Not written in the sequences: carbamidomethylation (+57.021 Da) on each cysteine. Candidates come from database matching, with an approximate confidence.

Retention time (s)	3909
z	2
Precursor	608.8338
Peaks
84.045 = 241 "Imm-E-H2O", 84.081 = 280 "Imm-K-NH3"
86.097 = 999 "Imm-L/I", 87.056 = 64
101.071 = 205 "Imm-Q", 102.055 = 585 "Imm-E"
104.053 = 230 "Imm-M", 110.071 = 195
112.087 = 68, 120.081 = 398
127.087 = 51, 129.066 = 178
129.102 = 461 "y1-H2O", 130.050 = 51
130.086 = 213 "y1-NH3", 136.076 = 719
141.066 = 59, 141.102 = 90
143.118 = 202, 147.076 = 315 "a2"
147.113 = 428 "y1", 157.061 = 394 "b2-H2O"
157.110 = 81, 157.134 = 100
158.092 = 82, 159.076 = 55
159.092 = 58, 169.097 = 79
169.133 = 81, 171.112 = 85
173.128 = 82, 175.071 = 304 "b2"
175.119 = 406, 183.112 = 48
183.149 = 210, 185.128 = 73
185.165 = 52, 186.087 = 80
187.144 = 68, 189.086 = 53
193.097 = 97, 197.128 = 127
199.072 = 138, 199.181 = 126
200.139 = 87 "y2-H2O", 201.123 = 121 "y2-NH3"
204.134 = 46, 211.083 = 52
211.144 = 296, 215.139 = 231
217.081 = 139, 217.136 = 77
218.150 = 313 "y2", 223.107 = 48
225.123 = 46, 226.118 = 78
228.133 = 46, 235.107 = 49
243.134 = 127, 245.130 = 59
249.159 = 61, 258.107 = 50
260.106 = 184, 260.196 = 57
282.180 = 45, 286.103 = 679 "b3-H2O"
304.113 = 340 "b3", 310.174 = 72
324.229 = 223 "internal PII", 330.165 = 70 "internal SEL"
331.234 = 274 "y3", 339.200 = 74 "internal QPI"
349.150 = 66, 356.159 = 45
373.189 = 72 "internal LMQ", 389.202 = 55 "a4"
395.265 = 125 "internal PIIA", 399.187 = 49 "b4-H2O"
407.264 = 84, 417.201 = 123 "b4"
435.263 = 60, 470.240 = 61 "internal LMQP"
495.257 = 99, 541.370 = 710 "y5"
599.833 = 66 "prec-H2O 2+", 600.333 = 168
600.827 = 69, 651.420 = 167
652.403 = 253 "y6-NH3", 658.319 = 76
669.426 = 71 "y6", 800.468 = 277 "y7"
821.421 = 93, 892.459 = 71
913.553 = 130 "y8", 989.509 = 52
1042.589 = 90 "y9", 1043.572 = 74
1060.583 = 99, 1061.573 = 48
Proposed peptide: SSELMQPIIAK [near certain]
Theoretical neutral mass: 1215.6533 Da
Bond coverage: 8 of 10
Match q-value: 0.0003
Precursor neutral mass: 1215.653 Da
Stretches of unproven order: P7-I8

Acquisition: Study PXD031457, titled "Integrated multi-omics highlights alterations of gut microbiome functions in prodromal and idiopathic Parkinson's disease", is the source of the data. Sample details: organism: human gut metagenome; material: feces. The digestion used trypsin. MS used: Q Exactive HF.